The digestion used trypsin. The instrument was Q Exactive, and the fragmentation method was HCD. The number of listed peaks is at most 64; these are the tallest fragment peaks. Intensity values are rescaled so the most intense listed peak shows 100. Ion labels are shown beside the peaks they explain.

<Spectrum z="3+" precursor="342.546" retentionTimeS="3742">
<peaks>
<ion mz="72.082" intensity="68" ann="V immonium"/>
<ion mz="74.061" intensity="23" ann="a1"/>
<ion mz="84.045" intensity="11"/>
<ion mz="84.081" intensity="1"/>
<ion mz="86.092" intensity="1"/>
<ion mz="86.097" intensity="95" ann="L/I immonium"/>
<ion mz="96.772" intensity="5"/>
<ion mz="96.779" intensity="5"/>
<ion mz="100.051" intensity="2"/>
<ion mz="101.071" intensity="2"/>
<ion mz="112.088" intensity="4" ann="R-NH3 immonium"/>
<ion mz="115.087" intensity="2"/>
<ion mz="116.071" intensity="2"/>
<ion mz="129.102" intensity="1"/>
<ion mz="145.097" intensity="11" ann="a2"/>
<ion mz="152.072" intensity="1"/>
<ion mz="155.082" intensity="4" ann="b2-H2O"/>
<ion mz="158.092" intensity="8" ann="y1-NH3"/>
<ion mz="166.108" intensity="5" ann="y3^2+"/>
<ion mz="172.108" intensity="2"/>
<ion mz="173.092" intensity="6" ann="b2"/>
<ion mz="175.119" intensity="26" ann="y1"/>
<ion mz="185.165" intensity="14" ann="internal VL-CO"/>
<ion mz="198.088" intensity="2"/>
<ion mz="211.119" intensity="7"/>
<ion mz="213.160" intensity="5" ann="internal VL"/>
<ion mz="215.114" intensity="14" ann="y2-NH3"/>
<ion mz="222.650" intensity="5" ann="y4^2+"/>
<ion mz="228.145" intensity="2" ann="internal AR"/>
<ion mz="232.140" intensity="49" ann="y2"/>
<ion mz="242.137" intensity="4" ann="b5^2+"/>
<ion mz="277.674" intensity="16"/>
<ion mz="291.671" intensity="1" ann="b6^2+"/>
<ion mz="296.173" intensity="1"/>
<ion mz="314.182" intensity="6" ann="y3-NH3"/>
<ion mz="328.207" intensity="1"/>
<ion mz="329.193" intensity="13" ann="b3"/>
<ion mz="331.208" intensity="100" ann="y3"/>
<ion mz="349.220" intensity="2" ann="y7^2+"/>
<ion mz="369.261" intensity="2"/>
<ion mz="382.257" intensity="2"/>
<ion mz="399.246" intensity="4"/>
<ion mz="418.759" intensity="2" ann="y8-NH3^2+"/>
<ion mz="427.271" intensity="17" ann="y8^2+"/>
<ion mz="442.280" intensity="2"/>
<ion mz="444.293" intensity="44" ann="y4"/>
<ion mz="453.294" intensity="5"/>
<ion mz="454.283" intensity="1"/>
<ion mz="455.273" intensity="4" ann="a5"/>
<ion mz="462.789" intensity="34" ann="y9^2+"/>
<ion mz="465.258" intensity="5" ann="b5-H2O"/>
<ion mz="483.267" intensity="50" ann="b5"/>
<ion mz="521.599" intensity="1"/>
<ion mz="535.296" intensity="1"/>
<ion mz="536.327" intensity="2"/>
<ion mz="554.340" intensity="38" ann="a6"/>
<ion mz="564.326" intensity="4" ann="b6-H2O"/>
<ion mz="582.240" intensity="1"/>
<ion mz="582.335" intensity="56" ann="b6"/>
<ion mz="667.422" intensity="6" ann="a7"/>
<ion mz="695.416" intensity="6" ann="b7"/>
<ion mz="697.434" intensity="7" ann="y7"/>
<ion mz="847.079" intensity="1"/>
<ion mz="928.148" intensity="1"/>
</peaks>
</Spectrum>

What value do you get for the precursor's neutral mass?
Taking the proton mass 1.00728 off the m/z and then multiplying by 3 gives 1024.616 Da.

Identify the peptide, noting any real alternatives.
{"TARPGVLVGR": "high"}